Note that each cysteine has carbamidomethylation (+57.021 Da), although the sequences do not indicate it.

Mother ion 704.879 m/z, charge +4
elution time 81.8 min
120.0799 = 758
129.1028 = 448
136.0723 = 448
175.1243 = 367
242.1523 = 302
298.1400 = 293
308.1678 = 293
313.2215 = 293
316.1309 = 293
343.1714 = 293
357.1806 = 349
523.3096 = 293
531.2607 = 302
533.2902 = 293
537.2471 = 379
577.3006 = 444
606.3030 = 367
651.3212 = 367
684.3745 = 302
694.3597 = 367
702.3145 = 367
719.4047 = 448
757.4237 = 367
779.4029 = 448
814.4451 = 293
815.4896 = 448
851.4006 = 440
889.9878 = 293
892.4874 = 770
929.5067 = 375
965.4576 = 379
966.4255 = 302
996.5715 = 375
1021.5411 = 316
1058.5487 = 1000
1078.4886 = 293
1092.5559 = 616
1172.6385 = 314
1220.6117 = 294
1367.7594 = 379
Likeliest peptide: GHLDNISNNLLIGAVNIENDAVNKIR
Chance of being right: 0.90
Mods: none
Molecular formula: C120H202N38O40
Bond coverage: 7 of 25
Fragment assignments:
242.1523: int. IGA
308.1678: b3
531.2607: b10-17^2
537.2471: b5
684.3745: y12-17^2
719.4047: y13-18^2
757.4237: b15-18^2
814.4451: b16-18^2
815.4896: y7
851.4006: b8
929.5067: y8
965.4576: b9
1058.5487: y9

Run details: The material is from Cyprinus carpio. Recorded for this sample: material: skin mucus; treatment: non-exposed control; group: non-exposed control. Enzyme: trypsin. Which instrument? TripleTOF 5600.